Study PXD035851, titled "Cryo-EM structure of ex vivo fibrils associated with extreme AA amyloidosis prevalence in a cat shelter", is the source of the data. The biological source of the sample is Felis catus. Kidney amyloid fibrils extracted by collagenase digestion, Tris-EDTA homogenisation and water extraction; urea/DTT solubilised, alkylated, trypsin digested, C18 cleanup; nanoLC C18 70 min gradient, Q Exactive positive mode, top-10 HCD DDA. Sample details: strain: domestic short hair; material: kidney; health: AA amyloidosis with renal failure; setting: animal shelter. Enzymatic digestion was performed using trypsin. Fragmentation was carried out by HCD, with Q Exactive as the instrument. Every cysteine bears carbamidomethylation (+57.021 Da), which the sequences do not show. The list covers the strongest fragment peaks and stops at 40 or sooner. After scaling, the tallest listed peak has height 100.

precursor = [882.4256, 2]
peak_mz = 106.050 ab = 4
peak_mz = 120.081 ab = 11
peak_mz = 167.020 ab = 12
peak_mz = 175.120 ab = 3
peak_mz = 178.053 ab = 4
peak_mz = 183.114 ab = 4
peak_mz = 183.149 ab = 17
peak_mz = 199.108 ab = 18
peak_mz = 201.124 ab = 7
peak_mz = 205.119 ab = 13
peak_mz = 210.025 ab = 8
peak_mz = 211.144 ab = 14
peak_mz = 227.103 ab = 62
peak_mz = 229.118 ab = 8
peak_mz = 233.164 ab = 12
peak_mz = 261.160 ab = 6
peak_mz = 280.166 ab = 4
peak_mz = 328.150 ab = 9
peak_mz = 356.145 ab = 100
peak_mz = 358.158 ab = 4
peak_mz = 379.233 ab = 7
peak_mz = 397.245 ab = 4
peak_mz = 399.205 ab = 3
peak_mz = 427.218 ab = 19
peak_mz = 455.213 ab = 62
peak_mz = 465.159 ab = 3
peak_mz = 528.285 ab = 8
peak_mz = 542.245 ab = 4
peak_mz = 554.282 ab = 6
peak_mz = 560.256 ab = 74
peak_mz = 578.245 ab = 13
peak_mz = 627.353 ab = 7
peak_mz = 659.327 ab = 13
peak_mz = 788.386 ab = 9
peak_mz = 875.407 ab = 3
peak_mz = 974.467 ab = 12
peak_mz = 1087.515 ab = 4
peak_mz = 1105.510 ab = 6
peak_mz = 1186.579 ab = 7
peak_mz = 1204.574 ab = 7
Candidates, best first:
* LFDSDPISVMVPEEVS, 99%
Modified residues: none
Formula: C78H122N16O28S
Calculated mass: 1762.8335 Da
Bonds covered: 9 of 15
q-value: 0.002
From protein: Clusterin (CLU, A0ABI7ZKA1)
Position in protein: 418-433
Precursor neutral mass: 1762.837 Da
Peptide ends: one end was not made by the enzyme
Residues the ladder does not order: L1-F2, D3-D5, P6-I7, P12-E14
Ions assigned:
m/z 106.05: y1
m/z 205.12: y2
m/z 560.26: y5
m/z 659.33: y6
m/z 1186.58: y11
m/z 261.16: b2
m/z 578.25: b5
m/z 788.39: b7
m/z 875.41: b8
m/z 974.47: b9
m/z 1105.51: b10
m/z 1204.57: b11
m/z 542.25: y5-H2O
m/z 1087.52: b10-H2O
m/z 233.16: a2
m/z 356.15: internal-PEE
m/z 358.16: internal-EEV
m/z 397.25: internal-PISV
m/z 455.21: internal-VPEE
m/z 465.16: internal-FDSD
m/z 528.29: internal-PISVM
m/z 627.35: internal-PISVMV
m/z 120.08: imm F